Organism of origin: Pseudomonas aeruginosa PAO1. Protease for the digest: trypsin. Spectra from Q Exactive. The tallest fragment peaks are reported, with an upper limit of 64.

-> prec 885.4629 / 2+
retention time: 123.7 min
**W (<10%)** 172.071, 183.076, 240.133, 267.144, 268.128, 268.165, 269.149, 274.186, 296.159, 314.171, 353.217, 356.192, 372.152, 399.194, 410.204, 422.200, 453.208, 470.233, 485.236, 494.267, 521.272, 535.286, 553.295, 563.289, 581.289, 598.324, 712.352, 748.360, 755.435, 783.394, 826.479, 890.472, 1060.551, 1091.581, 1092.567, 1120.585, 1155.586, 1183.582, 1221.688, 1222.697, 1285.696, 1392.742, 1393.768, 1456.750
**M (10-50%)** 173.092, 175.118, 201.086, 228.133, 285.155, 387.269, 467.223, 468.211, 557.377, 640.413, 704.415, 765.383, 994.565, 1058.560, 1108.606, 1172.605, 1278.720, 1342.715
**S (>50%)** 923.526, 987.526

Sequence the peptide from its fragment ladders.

The uncharged mass of the precursor at m/z 885.4629 (2+) is 1768.911 Da.

y series, read from the C-terminus, beginning at water plus a proton (19.018):
y1 175.118: +156.100 = R
y2 274.186: +99.068 = V
y3 387.269: +113.083 = L/I
y5 557.377: +170.108 = tentatively A + V, or G + L/I, order unknown
y6 704.415: +147.038 = M(+15.99)
y8 890.472: +186.057 = tentatively A + D, or E + G, order unknown
y9 987.526: +97.054 = P
y10 1058.560: +71.034 = A
y11 1172.605: +114.045 = N
y12 1285.696: +113.091 = L/I
y13 1342.715: +57.019 = G
y14 1456.750: +114.035 = N
Beyond the last y ion, up to the whole peptide (MH+): 313.17 = an unassigned stretch

b ions: N-terminus first, starting mass one proton (1.007):
b2 201.086: +200.079 = tentatively A + E, order unknown
b3 314.171: +113.085 = L/I
b5 485.236: +171.065 = tentatively G + N, order unknown
b6 598.324: +113.088 = L/I
b7 712.352: +114.028 = N
b8 783.394: +71.042 = A

Putting the steps together: {200.079}LNGLNAP{186.057}M[Oxidation]{170.108}LVR. This is not a full sequence. Leu and Ile weigh the same, so both are written L.

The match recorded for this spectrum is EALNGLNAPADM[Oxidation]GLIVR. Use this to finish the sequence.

200.079 = EA (calculated 200.080)
186.057 = AD (calculated 186.064)
170.108 = GL (calculated 170.106)
Total: 1768.914 Da calculated, 1768.911 Da from the precursor.

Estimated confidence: confident
Assignments: 987.526: y9; 923.526: y9-CH4SO; 1172.605: y11; 1108.606: y11-CH4SO; 1058.560: y10; 467.223: b5-H2O; 994.565: y10-CH4SO; 201.086: b2; 640.413: y6-CH4SO; 285.155: int LNG; 704.415: y6; 1342.715: y13; 1278.720: y13-CH4SO; 468.211: b5-NH3; 175.118: y1; 765.383: b8-H2O; 557.377: y5; 387.269: y3; 228.133: int LN; 173.092: a2; 172.071: int NG; 274.186: y2; 485.236: b5; 296.159: b3-H2O; 356.192: int ALNG; 494.267: y9^2+; 314.171: b3; 1456.750: y14; 783.394: b8; 1221.688: y12-CH4SO; 183.076: b2-H2O; 1285.696: y12; 1155.586: y11-NH3; 521.272: y10-NH3^2+; 890.472: y8; 410.204: b4-H2O; 581.289: b6-NH3; 826.479: y8-CH4SO; 240.133: int APA; 755.435: y7-CH4SO; 712.352: b7; 399.194: int NGLN; 598.324: b6